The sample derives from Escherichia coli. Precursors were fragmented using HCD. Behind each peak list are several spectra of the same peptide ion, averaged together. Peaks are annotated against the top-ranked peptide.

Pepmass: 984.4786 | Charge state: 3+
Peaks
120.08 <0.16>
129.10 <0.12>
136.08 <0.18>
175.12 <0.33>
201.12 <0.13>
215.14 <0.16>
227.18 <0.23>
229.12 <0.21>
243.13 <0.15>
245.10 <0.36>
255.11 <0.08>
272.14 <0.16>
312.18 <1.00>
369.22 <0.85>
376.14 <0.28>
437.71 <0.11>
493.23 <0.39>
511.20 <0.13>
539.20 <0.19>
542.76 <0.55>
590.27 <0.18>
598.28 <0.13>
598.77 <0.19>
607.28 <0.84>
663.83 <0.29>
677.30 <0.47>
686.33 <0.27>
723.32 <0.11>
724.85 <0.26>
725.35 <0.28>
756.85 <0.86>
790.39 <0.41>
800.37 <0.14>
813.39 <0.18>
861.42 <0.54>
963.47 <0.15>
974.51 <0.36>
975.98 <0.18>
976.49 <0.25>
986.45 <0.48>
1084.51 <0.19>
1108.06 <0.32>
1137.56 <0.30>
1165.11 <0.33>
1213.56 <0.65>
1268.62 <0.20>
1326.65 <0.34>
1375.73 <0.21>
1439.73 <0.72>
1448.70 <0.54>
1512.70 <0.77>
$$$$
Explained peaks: 136.08: Imm-Y, 175.12: y1, 201.12: internal-LS, 215.14: internal-EI-CO, 227.18: internal-IL, 229.12: internal-VE, 243.13: internal-EI, 245.10: internal-PM[+15.9949], 255.11: b2-NH3, 272.14: b2, 312.18: y2, 376.14: internal-PM[+15.9949]M, 493.23: b9 2+, 539.20: internal-PM[+15.9949]MY, 542.76: b10 2+, 590.27: y4, 598.28: b11-H2O 2+, 598.77: b11-NH3 2+, 607.28: b11 2+, 663.83: b12 2+, 677.30: y5, 686.33: b6, 723.32: internal-PM[+15.9949]MYLA, 724.85: y12-CH4SO 2+, 725.35: y12-CH4SO 2+ isotope, 756.85: y12 2+, 790.39: y6, 800.37: b7, 813.39: y13 2+, 861.42: y7, 974.51: y8, 1084.51: b10, 1137.56: y9, 1213.56: b11, 1268.62: y10, 1326.65: b12, 1375.73: b13-CH4SO, 1439.73: b13, 1448.70: y12-CH4SO, 1512.70: y12
Proposed sequence: DRPM[+15.9949]AVNGQVEILPM[+15.9949]MYLALSYDHR
Chance of being right: 0.70
Alternative assignments: DRPM[+15.9949]AVNGQVEILPMM[+15.9949]YLALSYDHR, 0.25
Localization is not certain.
Taxon: Escherichia coli